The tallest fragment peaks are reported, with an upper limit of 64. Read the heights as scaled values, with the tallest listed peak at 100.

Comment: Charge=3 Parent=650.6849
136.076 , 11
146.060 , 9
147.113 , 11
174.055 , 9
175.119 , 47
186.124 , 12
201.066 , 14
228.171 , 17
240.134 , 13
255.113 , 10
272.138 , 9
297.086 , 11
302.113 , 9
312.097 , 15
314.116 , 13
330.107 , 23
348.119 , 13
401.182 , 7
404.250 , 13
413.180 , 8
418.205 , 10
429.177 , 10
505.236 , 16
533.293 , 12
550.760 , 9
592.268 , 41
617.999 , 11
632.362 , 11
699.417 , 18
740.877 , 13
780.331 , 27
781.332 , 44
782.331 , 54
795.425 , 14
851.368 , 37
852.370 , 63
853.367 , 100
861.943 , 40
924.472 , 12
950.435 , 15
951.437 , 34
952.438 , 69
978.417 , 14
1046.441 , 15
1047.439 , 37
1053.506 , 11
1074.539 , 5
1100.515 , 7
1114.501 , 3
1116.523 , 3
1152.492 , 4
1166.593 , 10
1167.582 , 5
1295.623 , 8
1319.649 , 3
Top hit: VKLEGKELEEYVEKEK
Probability: 99%
PTMs: none
Calculated mass: 1949.0357 Da
Precursor error: -1.5 ppm
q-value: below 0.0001
Organism: Mus musculus
Residues the ladder does not order: V1-K2, L3-E4, G5-E7, K14-E15
Annotated peaks:
136.076 , 11 [immonium Y]
146.060 , 9 [unknown]
147.113 , 11 [y1]
174.055 , 9 [unknown]
175.119 , 47 [unknown]
186.124 , 12 [unknown]
201.066 , 14 [unknown]
228.171 , 17 [b2]
240.134 , 13 [unknown]
255.113 , 10 [unknown]
272.138 , 9 [unknown]
297.086 , 11 [unknown]
302.113 , 9 [unknown]
312.097 , 15 [unknown]
314.116 , 13 [unknown]
330.107 , 23 [unknown]
348.119 , 13 [unknown]
401.182 , 7 [unknown]
404.250 , 13 [y3]
413.180 , 8 [unknown]
418.205 , 10 [unknown]
429.177 , 10 [unknown]
505.236 , 16 [unknown]
533.293 , 12 [y4]
550.760 , 9 [unknown]
592.268 , 41 [unknown]
617.999 , 11 [unknown]
632.362 , 11 [y5]
699.417 , 18 [unknown]
740.877 , 13 [y12^2+]
780.331 , 27 [unknown]
781.332 , 44 [unknown]
782.331 , 54 [unknown]
795.425 , 14 [y6]
851.368 , 37 [unknown]
852.370 , 63 [unknown]
853.367 , 100 [unknown]
861.943 , 40 [y14^2+]
924.472 , 12 [y7]
950.435 , 15 [unknown]
951.437 , 34 [unknown]
952.438 , 69 [unknown]
978.417 , 14 [unknown]
1046.441 , 15 [unknown]
1047.439 , 37 [unknown]
1053.506 , 11 [y8]
1074.539 , 5 [unknown]
1100.515 , 7 [unknown]
1114.501 , 3 [unknown]
1116.523 , 3 [unknown]
1152.492 , 4 [unknown]
1166.593 , 10 [y9]
1167.582 , 5 [unknown]
1295.623 , 8 [unknown]
1319.649 , 3 [unknown]

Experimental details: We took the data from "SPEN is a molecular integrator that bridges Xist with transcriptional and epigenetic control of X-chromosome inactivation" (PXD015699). Taxon: Mus musculus. Sample details: material: nuclear extract; extract: GFP-trap immunoprecipitate. The protease here was trypsin. Instrument used: Q Exactive HF-X. Fragmentation used: HCD.